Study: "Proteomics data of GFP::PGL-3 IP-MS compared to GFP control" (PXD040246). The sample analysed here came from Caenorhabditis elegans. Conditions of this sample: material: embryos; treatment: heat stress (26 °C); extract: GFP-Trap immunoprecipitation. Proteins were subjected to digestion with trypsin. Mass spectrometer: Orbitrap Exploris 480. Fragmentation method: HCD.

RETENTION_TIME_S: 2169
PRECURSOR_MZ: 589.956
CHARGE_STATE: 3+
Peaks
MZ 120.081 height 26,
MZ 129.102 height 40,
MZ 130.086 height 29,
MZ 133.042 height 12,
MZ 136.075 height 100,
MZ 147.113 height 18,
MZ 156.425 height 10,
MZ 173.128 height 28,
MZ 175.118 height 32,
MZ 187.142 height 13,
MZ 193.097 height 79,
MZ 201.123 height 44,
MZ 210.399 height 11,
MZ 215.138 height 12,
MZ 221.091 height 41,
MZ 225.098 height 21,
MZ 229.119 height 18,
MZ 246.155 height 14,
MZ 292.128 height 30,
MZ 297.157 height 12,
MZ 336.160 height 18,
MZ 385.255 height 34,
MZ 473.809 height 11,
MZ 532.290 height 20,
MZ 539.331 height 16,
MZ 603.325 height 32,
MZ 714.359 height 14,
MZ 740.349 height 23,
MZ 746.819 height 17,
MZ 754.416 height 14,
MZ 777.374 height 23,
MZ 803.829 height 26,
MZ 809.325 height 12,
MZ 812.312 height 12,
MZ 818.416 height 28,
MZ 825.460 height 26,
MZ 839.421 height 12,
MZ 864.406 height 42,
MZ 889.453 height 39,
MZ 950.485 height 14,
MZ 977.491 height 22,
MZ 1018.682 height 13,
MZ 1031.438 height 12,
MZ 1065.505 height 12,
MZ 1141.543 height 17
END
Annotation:
133.042 immonium C(cam)
136.075 immonium Y
173.128 internal TV-CO
175.118 y(1)
193.097 a(2)
201.123 internal TV
221.091 b(2)
292.128 b(3)
385.255 y(3)
532.290 y(4)
539.331 y(5)-CH4SO
603.325 y(5)
714.359 y(6)-NH3
754.416 y(7)-CH4SO
818.416 y(7)
825.460 y(8)-CH4SO
889.453 y(8)
Proposed peptide: GYALNC(cam)TVASQAM(ox)PLR
Probability: 99%
Alternative assignments: none
Mods: carbamidomethylation on C6 and oxidation on M13
Intensity explained: 54%
Bond coverage: 8 of 15
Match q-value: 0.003
From protein: T-complex protein 1 subunit alpha (cct-1, P41988)
Position in protein: 216-231
Observed mass: 1766.846 Da